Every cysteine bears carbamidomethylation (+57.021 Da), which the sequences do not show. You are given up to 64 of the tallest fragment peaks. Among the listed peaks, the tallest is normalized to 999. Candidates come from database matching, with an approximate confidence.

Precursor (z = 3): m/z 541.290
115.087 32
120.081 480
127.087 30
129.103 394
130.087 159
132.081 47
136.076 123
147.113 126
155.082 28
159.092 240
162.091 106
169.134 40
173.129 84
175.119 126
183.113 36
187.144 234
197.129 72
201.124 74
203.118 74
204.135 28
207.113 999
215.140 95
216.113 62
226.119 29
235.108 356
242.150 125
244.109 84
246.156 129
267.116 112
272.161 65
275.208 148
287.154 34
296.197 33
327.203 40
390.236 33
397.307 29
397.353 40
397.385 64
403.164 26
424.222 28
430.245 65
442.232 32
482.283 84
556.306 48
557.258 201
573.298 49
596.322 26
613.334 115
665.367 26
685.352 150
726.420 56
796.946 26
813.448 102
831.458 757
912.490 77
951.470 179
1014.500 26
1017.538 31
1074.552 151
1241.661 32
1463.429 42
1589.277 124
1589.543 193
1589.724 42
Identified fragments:
147.11  y1
275.21  y2
390.24  y3
831.46  y7
1017.54  y8
1074.55  y9
235.11  b2
129.10  y1-H2O
130.09  y1-NH3
813.45  y7-H2O
207.11  a2
173.13  int(VT-CO)
183.11  int(VT-H2O)
187.14  int(TL-CO)
197.13  int(TL-H2O)
201.12  int(VT)
215.14  int(TL)
216.11  int(GW-CO)
244.11  int(GW)
272.16  int(TLG)
327.20  int(PTK)
442.23  int(PTKD)
557.26  int(PTKDD)
685.35  int(PTKDDK)
120.08  immonium F
159.09  immonium W
Putative IDs:
- SFVTLGWPTKDDKK	99%
Calculated mass: 1620.8512 Da; Explained intensity: 68%; Backbone bonds with an ion: 7 of 13; From protein: Hepatopoietin-A (A0A3Q0KP79); Position in protein: 1027-1040; Neutral mass: 1620.848 Da; Order not fixed by the main ion series: S1-F2, V3-L5, P8-D11

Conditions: Origin (species): Schistosoma mansoni. Sample conditions: material: esophageal fragment; time: adult, 45 days after mouse infection. The protease used was trypsin.